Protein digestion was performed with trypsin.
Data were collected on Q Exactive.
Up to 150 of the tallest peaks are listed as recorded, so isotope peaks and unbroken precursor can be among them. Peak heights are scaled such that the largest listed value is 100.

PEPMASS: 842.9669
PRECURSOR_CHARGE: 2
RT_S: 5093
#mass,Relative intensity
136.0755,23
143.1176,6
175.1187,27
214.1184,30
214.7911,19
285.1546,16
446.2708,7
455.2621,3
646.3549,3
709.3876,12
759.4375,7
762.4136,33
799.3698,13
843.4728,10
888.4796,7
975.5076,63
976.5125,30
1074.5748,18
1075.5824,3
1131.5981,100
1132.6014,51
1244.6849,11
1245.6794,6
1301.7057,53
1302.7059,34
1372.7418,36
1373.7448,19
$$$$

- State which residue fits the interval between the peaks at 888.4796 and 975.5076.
  The step is 87.0280; serine (S) has residue mass 87.0320 and matches it.

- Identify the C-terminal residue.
  R, that is, arginine.

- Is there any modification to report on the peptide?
  No, none to report.

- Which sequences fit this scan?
  GGVVAGLGVSELAESLAR
Match confidence: 99%

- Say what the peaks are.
  y1 at 175.1187, b3 at 214.1184, y4 at 446.2708, y6 at 646.3549, y7 at 759.4375, y8 at 888.4796, y9 at 975.5076, y9 13C at 976.5125, y10 at 1074.5748, y10 13C at 1075.5824, y11 at 1131.5981, y11 13C at 1132.6014, y12 at 1244.6849, y12 13C at 1245.6794, y13 at 1301.7057, y13 13C at 1302.7059, y14 at 1372.7418, y14 13C at 1373.7448

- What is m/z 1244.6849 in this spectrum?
  m/z 1244.6849 is labelled y12, which refers to the last 12 residues (LGVSELAESLAR), charge 1+.

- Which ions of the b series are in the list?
  b3.

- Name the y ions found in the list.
  y1, y4, y6, y7, y8, y9, y10, y11, y12, y13 and y14.

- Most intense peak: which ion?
  The ion y11 gives the peak at m/z 1131.5981; it corresponds to the last 11 residues (GVSELAESLAR), charge 1+.